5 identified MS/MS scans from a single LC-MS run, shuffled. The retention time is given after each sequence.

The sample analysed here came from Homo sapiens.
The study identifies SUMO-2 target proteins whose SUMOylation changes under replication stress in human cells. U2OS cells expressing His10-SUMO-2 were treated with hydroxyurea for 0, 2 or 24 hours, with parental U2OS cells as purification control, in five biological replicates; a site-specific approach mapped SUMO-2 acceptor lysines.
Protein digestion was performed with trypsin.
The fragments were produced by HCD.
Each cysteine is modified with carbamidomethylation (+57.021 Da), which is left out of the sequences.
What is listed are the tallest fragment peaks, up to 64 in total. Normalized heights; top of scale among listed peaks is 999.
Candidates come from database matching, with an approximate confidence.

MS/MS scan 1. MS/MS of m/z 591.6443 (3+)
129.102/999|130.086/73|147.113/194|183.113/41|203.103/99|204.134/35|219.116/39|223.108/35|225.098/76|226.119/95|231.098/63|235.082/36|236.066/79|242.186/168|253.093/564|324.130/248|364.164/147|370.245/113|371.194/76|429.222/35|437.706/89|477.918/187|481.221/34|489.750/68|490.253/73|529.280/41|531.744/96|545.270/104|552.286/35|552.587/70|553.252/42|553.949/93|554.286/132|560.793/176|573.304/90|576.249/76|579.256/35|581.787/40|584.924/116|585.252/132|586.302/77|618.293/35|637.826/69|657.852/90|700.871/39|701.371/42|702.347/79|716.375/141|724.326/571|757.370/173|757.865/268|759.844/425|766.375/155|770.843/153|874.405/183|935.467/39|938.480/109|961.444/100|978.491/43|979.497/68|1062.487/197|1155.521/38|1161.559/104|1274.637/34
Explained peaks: y1 (147.113), y7 (874.405), y7^2 (437.706), y8 (961.444), y8^2 (481.221), y9 (1062.487), y9^2 (531.744), y10 (1161.559), y11 (1274.637), y11^2 (637.826), y12^2 (702.347), y13^2 (766.375), y14^3 (553.949), b2 (242.186), b3 (370.245), y1-H2O (129.102), y1-NH3 (130.086), y13-H2O^2 (757.370), y13-NH3^2 (757.865), internal QEL (371.194), y14^3+i (554.286)
First choice: LKQELVTSPHNYTDK
Probability correct: 99%
Eluted at 30.7 min

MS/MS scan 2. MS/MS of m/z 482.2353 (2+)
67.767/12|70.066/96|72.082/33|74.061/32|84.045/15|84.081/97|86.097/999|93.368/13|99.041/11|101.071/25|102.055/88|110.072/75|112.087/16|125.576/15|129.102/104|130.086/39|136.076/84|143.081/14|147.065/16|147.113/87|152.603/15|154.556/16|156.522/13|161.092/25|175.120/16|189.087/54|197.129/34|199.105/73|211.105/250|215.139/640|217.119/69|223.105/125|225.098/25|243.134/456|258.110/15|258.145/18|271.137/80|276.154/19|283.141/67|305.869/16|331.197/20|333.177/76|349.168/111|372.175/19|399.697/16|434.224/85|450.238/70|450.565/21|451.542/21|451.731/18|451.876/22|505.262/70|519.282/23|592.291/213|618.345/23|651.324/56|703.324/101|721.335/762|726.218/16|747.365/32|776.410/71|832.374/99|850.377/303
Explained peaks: y1 (147.113), y2 (276.154), y3 (333.177), y4 (434.224), y5 (505.262), y6 (592.291), y7 (721.335), y8 (850.377), b2 (243.134), b3 (372.175), y1-H2O (129.102), y1-NH3 (130.086), y2-H2O (258.145), y7-H2O (703.324), y8-H2O (832.374), a2 (215.139), T immonium (74.061), E-H2O immonium (84.045), K-NH3 immonium (84.081), L/I immonium (86.097), E immonium (102.055)
First choice: LEESATGEK
Probability correct: 99%
Eluted at 8.4 min

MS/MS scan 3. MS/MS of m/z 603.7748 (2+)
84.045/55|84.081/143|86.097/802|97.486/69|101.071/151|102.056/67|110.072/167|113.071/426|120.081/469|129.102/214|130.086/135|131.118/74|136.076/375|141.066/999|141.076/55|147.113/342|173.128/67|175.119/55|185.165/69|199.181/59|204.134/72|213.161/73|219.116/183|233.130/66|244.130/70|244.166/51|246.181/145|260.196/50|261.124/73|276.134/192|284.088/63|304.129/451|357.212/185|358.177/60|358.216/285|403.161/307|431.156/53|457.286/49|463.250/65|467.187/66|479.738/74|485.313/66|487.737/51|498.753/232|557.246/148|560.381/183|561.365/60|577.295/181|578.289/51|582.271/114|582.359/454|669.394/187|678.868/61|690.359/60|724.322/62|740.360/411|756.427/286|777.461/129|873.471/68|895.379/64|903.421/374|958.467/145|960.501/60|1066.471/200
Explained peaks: y1 (147.113), y4 (463.250), y5 (577.295), y6 (740.360), y7 (903.421), y8 (1066.471), b1 (141.066), b2 (304.129), b3 (467.187), y1-H2O (129.102), y1-NH3 (130.086), a1 (113.071), a2 (276.134), Q-NH3 immonium (84.045), K-NH3 immonium (84.081), Q immonium (101.071), Y immonium (136.076)
First choice: [Carbamyl]-PYYYNSQTK
Probability correct: 99%
Eluted at 44.9 min

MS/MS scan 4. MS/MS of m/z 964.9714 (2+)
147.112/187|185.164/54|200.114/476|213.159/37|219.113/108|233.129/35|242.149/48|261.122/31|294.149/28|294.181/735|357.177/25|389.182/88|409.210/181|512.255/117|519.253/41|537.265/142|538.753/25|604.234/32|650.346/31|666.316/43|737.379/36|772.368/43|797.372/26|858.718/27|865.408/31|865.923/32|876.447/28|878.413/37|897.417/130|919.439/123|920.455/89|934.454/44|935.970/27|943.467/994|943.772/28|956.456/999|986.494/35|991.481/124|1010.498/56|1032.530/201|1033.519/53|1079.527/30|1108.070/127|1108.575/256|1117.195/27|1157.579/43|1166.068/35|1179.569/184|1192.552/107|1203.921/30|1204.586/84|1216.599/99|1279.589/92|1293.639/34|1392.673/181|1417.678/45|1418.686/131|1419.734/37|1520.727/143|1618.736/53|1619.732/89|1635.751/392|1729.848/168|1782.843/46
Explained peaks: y1 (147.112), y2 (294.181), y3 (409.210), y4 (537.265), y5 (650.346), y6 (737.379), y7 (897.417), y8 (1010.498), y9 (1157.579), y11 (1417.678), y14 (1729.848), y14^2 (865.408), b1 (200.114), b4 (512.255), b6 (772.368), b7 (919.439), b8 (1032.530), b9 (1192.552), b10 (1279.589), b11 (1392.673), b12 (1520.727), b13 (1635.751), b14 (1782.843), y4-H2O (519.253), b13-NH3 (1618.736), parent-NH3^2 (956.456), internal PY-CO (233.129), internal IQ (242.149), internal PY (261.122), internal IQD (357.177), b13-NH3+i (1619.732)
First choice: [Carbamyl]-RPNTPYFICSIQDFK
Probability correct: 99%
Eluted at 96.5 min

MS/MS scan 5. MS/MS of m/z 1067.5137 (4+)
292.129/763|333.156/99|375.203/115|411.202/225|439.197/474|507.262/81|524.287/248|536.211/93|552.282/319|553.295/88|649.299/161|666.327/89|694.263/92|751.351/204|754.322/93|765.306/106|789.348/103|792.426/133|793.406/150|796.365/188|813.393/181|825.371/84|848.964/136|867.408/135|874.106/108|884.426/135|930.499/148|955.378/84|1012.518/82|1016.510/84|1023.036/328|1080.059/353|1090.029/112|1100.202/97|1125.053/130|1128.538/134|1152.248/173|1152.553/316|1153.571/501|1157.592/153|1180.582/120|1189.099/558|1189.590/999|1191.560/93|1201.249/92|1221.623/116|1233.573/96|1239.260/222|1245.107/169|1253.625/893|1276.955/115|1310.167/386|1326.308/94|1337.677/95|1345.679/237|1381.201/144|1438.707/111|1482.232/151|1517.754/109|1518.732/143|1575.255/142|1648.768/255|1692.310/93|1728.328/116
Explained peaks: y13^2 (792.426), y14^2 (848.964), y15^2 (930.499), y17^2 (1023.036), y18^2 (1080.059), y19^2 (1153.571), y20^2 (1189.099), y21^2 (1253.625), y22^2 (1310.167), y23^2 (1345.679), y24^2 (1381.201), y25^2 (1438.707), y26^2 (1482.232), y27^2 (1517.754), y28^2 (1575.255), y29^2 (1648.768), y30^2 (1692.310), y30^3 (1128.538), y32^3 (1201.249), y33^3 (1239.260), y34^3 (1276.955), b3 (292.129), b4 (439.197), b5 (552.282), b6 (666.327), b7 (813.393), b8 (884.426), b11 (1233.573), y20-NH3^2 (1180.582), y21-CH4SO^2 (1221.623), y21-NH3^2 (1245.107), b6-NH3 (649.299), b7-NH3 (796.365), b8-NH3 (867.408), a4 (411.202), a5 (524.287), internal NFA (333.156), internal FIN (375.203), y20^2+i (1189.590)
First choice: GYAFINFASFDASDAAIEAM[Oxidation]NGQYLCNRPITVSYAFKK
Probability correct: 99%
Eluted at 108.9 min